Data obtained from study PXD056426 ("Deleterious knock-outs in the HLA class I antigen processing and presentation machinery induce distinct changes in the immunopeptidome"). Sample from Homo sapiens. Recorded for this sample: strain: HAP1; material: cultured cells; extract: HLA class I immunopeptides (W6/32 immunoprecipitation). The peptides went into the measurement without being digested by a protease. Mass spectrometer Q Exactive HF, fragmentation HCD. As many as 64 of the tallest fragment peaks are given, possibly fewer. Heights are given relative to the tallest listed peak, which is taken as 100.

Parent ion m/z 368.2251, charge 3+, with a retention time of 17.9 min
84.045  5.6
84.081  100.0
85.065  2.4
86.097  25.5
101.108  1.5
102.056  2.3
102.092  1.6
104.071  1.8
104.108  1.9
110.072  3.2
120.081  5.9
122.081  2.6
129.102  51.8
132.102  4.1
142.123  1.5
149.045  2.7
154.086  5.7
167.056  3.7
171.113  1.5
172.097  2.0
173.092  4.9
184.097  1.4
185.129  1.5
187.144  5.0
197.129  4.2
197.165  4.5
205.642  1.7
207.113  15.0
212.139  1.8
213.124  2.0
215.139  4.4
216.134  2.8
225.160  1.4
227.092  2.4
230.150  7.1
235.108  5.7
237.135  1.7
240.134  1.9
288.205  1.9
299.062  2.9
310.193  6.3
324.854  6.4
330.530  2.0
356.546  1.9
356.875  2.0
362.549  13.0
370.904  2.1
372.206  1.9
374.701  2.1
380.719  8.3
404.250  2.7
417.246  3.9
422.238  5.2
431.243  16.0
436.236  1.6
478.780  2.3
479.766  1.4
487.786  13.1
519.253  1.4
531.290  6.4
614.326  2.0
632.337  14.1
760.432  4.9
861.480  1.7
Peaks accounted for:
  132.102 y(1) +L
  288.205 y(2) +R
  417.246 y(3) +E
  531.290 y(4) +N
  632.337 y(5) +T
  760.432 y(6) +K
  380.719 y(6)(2+)
  861.480 y(7) +T
  431.243 y(7)(2+)
  487.786 y(8)(2+) +L
  614.326 y(5)-H2O
  372.206 y(6)-NH3(2+)
  422.238 y(7)-H2O(2+)
  478.780 y(8)-H2O(2+)
  225.160 b(2)-NH3
  101.108 a(1)
  362.549 prec-NH3(3+)
  84.045 immonium E-H2O
  84.081 immonium K-NH3
  86.097 immonium L/I
  102.056 immonium E
Rank 1: KLTKTNERL 99%
Modified residues: none
Chemical formula: C47H87N15O15
Theoretical neutral mass: 1101.6506 Da
Precursor error: +2.6 ppm
Explained intensity: 55%
Cleavages seen: 8 of 8
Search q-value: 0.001
From protein: Ankyrin repeat domain-containing protein 26 (ANKRD26, Q9UPS8)
Position in protein: 1572-1580
Measured neutral mass: 1101.653 Da